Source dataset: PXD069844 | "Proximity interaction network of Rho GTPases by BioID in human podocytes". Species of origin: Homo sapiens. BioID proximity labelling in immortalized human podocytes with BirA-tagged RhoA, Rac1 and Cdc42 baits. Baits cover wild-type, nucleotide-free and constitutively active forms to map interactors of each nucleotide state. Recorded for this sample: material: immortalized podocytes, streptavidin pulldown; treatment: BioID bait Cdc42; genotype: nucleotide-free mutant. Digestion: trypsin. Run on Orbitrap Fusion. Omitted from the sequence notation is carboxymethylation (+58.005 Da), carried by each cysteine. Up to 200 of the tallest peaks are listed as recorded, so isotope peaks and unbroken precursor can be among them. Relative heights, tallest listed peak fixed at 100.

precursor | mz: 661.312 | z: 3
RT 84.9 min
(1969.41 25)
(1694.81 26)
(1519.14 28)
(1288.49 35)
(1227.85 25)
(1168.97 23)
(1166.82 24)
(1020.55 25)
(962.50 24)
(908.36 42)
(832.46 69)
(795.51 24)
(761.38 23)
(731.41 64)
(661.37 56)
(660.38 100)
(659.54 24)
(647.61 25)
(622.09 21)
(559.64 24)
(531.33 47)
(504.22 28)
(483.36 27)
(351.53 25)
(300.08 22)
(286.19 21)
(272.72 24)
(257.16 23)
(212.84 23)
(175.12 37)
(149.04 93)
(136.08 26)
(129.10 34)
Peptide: KMEDSVGCLETAEEVKR - probable
PTMs: only the fixed ones
Monoisotopic mass: 1980.9132 Da
Share of listed intensity explained: 27%
Cleavages seen: 6 of 16
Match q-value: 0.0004
From protein: Myosin-9 (MYH9, P35579)
Protein positions: 1372-1388
Taxon: Homo sapiens
Fragment matches: y1+ 175.12, y2-NH3+ 286.19, b4+ 504.22, y4+ 531.33, y6+ 731.41, y7+ 832.46, b8+ 908.36